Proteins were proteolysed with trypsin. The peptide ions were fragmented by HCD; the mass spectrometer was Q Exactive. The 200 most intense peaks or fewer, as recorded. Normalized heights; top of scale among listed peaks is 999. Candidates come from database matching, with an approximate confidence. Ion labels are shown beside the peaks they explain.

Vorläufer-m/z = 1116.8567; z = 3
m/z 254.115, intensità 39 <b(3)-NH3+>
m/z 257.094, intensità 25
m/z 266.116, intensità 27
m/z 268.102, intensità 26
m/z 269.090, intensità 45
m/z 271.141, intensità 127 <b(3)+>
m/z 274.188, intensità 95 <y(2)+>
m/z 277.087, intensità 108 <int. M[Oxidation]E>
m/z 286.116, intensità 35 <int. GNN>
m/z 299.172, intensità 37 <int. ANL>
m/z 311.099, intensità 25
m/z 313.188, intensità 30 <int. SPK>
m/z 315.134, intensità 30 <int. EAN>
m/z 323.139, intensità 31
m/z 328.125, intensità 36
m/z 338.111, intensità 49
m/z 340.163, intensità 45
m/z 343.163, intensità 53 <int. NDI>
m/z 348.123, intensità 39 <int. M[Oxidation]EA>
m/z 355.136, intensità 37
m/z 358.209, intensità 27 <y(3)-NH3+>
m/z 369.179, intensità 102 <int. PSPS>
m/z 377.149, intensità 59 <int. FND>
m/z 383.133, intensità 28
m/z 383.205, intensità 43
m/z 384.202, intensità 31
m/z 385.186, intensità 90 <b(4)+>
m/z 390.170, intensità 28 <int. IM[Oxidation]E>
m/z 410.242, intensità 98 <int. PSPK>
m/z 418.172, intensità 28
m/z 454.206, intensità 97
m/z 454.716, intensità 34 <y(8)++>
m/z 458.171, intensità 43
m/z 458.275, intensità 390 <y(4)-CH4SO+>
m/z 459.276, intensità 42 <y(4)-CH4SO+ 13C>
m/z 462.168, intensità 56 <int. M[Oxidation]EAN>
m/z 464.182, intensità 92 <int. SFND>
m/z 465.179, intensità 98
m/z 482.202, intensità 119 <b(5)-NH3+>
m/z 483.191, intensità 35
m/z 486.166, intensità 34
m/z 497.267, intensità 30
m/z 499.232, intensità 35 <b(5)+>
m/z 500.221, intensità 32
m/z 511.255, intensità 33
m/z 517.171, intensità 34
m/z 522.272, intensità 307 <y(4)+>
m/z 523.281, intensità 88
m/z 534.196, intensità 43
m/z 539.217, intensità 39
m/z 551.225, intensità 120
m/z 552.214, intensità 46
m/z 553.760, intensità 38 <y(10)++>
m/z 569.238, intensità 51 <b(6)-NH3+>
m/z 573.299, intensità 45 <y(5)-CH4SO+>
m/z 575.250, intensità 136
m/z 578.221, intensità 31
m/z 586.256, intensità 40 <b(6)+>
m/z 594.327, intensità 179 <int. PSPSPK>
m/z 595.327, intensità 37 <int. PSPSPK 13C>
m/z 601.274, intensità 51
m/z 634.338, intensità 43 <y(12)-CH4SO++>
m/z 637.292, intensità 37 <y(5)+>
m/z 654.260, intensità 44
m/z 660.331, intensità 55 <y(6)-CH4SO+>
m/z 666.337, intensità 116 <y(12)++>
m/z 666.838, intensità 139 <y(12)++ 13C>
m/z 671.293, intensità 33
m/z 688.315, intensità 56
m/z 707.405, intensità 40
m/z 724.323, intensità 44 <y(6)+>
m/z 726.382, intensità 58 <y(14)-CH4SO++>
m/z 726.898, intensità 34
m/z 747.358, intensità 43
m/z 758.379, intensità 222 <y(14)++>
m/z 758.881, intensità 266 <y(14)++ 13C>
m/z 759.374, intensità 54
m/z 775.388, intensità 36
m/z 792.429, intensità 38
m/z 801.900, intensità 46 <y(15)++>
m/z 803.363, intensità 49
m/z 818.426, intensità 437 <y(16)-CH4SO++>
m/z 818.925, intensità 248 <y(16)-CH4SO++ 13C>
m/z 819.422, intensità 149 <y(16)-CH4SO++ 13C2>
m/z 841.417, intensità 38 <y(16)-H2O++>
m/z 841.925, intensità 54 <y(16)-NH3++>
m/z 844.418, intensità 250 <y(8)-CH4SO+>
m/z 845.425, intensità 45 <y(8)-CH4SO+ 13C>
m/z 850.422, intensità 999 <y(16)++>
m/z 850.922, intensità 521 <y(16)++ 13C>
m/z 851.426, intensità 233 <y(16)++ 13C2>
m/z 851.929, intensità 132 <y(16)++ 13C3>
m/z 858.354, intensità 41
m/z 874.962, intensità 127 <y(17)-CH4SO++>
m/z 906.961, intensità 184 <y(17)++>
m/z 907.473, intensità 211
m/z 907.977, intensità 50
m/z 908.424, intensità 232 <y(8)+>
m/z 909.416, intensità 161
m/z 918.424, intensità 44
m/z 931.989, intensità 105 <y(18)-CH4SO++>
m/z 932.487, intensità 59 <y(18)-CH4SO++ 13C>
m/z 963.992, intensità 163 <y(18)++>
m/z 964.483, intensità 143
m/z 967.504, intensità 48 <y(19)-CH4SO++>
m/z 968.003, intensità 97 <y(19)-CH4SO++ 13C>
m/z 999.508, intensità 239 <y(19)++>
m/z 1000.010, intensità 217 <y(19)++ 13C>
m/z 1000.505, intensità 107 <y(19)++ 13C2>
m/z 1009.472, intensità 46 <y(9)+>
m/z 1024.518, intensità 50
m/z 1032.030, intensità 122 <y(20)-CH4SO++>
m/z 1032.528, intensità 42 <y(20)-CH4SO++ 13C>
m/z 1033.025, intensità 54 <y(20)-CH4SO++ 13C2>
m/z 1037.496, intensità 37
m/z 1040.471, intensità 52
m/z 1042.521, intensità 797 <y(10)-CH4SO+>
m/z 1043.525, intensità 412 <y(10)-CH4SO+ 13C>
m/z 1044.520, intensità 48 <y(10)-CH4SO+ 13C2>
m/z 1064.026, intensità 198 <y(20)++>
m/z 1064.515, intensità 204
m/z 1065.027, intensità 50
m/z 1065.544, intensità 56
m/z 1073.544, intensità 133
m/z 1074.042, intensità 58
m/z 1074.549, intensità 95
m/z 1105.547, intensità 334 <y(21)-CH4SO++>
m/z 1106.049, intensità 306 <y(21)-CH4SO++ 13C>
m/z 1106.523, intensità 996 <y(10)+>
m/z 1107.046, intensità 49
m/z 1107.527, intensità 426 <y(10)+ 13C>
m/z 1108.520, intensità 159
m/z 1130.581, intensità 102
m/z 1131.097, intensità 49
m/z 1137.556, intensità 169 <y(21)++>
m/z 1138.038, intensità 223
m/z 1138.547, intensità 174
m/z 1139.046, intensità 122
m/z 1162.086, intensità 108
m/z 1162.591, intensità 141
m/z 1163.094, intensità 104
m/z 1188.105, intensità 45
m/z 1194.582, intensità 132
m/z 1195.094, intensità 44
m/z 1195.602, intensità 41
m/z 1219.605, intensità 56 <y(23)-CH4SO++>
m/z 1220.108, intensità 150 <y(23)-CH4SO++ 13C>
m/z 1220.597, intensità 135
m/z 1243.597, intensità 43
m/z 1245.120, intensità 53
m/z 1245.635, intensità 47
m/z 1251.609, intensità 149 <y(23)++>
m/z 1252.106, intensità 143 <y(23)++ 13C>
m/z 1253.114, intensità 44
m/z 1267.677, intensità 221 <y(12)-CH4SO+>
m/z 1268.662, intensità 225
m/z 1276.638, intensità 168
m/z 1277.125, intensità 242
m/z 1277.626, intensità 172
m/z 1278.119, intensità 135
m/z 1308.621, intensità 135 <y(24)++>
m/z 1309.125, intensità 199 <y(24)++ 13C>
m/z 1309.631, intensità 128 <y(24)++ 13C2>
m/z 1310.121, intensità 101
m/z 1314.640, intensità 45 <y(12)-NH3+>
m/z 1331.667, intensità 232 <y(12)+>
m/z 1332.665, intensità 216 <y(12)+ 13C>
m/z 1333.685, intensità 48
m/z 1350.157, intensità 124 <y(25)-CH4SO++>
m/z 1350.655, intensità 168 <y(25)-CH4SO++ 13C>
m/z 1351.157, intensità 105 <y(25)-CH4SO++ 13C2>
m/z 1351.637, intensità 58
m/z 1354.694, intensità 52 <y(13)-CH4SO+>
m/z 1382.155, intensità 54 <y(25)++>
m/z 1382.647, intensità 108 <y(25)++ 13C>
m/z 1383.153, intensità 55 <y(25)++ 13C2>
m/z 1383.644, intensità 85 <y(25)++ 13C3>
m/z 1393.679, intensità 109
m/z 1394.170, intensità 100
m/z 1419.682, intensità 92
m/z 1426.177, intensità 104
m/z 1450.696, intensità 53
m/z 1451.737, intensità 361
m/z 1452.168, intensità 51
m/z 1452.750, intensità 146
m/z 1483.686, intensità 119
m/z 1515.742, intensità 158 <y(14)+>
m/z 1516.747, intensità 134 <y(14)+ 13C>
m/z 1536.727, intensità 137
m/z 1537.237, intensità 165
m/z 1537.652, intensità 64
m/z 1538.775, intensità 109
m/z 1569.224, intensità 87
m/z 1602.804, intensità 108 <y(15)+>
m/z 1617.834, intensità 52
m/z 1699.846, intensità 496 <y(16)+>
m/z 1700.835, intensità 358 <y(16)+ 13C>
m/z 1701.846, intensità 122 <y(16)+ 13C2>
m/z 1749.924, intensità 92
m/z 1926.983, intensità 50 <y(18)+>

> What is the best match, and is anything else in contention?
NVGNNSFNDIM[Oxidation]EANLPSPSPKPTPSSDM[Oxidation]TVR (prob. 0.99)